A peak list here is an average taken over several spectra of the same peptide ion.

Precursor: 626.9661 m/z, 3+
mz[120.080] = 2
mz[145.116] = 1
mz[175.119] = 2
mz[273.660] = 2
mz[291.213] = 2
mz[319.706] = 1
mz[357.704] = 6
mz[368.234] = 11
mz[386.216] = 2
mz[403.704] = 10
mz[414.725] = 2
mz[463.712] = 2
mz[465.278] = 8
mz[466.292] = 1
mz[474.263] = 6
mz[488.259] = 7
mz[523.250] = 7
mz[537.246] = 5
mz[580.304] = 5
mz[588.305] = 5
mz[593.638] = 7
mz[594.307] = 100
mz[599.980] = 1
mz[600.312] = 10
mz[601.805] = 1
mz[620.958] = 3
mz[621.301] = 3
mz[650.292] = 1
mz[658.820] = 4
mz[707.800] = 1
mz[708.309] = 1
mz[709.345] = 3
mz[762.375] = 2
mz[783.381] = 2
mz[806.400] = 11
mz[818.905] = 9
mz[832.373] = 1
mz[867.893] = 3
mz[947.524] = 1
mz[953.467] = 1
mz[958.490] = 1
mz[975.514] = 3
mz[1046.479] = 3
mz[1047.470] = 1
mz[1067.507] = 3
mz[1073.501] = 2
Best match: (itraq4)-ASSRVS(ph)GGFPEDSSK(itraq4)
Confidence: fair, 80%
Not ruled out: (itraq4)-ASS(ph)RVSGGFPEDSSK(itraq4) - speculative, 10%; (itraq4)-AS(ph)SRVSGGFPEDSSK(itraq4) - speculative, 5%
These differ only in where the modification sits.
Protein's organism: Mus musculus
Fragment assignments (top candidate): 120.08 -> imm(F), 273.66 -> b4²⁺, 291.21 -> y1, 357.70 -> b6-H3PO4²⁺, 386.22 -> b7-H3PO4²⁺, 403.70 -> y6²⁺, 414.73 -> b8-H3PO4²⁺, 463.71 -> b8²⁺, 465.28 -> y3, 488.26 -> b9-H3PO4²⁺, 537.25 -> b9²⁺, 580.30 -> y4, 594.31 -> p-H3PO4³⁺, 620.96 -> p-H2O³⁺, 621.30 -> p-H2O³⁺+i, 650.29 -> b11²⁺, 658.82 -> b12-H3PO4²⁺, 707.80 -> b12²⁺, 708.31 -> b12²⁺+i, 709.35 -> y5, 783.38 -> y14-H3PO4²⁺, 806.40 -> y6, 832.37 -> y14²⁺, 953.47 -> y7, 975.51 -> b9-H3PO4, 1067.51 -> y9

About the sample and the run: Biological source: Mus musculus. Method used for fragmentation: HCD.